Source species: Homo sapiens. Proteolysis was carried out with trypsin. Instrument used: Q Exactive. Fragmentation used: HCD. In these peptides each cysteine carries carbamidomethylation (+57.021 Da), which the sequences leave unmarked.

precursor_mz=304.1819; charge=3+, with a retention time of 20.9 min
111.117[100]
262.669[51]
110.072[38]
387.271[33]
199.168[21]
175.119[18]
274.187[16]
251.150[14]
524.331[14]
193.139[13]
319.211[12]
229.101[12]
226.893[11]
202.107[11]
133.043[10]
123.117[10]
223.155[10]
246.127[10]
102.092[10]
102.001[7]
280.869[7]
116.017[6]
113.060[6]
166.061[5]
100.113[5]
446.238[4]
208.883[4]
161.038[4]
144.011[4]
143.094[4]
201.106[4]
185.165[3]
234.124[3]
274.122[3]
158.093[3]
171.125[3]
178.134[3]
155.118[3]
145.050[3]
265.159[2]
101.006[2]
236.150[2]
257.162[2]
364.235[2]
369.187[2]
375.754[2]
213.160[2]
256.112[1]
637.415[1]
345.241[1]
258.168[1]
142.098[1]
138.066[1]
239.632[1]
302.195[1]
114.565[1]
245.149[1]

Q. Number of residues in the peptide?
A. Residues: 7.

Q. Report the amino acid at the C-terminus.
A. Residue: arginine (R).

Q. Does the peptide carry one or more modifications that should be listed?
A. Nope.

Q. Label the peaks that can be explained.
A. 175.119 [y1 +R], 274.187 [y2 +V], 387.271 [y3 +I], 524.331 [y4 +H], 262.669 [y4++], 637.415 [y5 +L], 319.211 [y5++], 375.754 [y6++ +L], 274.122 [b2 +CL], 158.093 [y1-NH3], 257.162 [y2-NH3], 256.112 [b2-H2O], 133.043 [a1], 246.127 [a2], 185.165 [int(IV-CO)], 213.160 [int(IV)], 223.155 [int(LH-CO)], 251.150 [int(LH)], 364.235 [int(LLH)], 110.072 [imm(H)]

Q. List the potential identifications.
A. CLLHIVR (confidence 99%)

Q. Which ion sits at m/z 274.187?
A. m/z 274.187, ion y2, the last 2 residues (VR), charge 1+.